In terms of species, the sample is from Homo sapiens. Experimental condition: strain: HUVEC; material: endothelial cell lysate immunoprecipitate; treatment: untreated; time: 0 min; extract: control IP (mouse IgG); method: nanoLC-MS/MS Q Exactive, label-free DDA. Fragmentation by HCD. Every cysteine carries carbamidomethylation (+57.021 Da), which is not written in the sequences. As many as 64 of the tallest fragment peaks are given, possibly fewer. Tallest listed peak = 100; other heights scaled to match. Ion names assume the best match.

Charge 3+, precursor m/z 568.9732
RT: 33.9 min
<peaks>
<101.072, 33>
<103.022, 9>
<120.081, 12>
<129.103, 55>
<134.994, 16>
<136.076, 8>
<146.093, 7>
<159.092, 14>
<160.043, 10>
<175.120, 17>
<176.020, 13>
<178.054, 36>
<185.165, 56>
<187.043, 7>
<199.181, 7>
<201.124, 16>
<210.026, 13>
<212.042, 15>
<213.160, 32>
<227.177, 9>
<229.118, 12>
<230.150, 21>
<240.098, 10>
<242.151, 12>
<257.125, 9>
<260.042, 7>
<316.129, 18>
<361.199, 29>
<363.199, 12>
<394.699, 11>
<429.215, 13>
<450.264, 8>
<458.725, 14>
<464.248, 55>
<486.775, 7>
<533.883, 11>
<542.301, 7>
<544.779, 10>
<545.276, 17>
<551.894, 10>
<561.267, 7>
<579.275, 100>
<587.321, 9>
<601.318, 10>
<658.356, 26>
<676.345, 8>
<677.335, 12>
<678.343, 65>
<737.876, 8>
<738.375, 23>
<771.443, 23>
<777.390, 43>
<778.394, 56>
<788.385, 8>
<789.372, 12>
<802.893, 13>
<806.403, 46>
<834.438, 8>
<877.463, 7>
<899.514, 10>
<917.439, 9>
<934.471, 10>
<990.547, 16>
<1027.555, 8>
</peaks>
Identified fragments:
mz,ion
175.120,y1 +R
363.199,y3 +ST
464.248,y4 +T
579.275,y5 +D
678.343,y6 +V
806.403,y7 +Q
934.471,y8 +Q
738.375,y12 2+
230.150,b2 +TK
545.276,b4 +WE
658.356,b5 +L
771.443,b6 +L
1027.555,b8 +QQ
561.267,y5-H2O
788.385,y7-H2O
789.372,y7-NH3
394.699,y7-H2O 2+
917.439,y8-NH3
458.725,y8-H2O 2+
199.181,int. LL-CO
227.177,int. LL
242.151,int. LQ
257.125,int. QQ
316.129,int. WE
429.215,int. WEL
542.301,int. WELL
101.072,immonium Q
159.092,immonium W
Suggested sequence: TKWELLQQVDTSTR (0.99)
Modifications: none
Calculated monoisotopic mass: 1703.8842 Da
Precursor error: +7.9 ppm
From protein: Keratin, type II cytoskeletal 1 (KRT1, P04264)
Measured neutral mass: 1703.898 Da